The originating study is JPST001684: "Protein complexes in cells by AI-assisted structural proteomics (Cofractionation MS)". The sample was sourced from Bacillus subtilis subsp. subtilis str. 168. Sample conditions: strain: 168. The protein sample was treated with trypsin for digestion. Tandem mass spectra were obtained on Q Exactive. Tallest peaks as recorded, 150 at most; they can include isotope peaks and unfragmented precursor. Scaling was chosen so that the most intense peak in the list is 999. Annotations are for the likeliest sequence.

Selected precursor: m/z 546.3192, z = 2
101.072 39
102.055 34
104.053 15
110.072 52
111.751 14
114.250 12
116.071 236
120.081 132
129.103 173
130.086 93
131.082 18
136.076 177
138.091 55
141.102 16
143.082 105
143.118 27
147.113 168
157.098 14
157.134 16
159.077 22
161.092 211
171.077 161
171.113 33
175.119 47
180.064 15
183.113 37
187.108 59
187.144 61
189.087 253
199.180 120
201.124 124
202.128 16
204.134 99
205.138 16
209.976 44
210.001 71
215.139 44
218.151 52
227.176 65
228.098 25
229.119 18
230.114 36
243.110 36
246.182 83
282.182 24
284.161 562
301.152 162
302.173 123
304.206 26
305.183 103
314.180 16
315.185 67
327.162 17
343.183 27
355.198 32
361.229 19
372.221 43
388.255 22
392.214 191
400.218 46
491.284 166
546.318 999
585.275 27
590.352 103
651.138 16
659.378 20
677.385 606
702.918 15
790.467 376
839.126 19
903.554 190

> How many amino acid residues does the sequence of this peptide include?
A total of 11 residues.

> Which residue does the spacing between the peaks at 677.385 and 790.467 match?
It works out to 113.082, which fits leucine or isoleucine (L/I) (residue mass 113.084).

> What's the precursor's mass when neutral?
1090.624 Da = 2 × (m/z − 1.00728).

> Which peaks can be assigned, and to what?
{"147.113": "y1 +K", "218.151": "y2 +A", "305.183": "y3 +S", "392.214": "y4 +S", "491.284": "y5 +V", "590.352": "y6 +V", "677.385": "y7 +S", "790.467": "y8 +L", "903.554": "y9 +L", "189.087": "b2 +ST", "302.173": "b3 +L", "129.103": "y1-H2O", "130.086": "y1-NH3", "201.124": "y2-NH3", "659.378": "y7-H2O", "171.077": "b2-H2O", "284.161": "b3-H2O", "161.092": "a2", "546.318": "parent^2+", "131.082": "int(SA-CO)", "159.077": "int(SA)", "187.108": "int(SV)", "187.144": "int(TL-CO)", "199.180": "int(LL-CO)", "215.139": "int(TL)", "227.176": "int(LL)", "202.128": "y2-NH3 13C"}

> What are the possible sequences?
#1 STLLSVVSSAK, probability 99%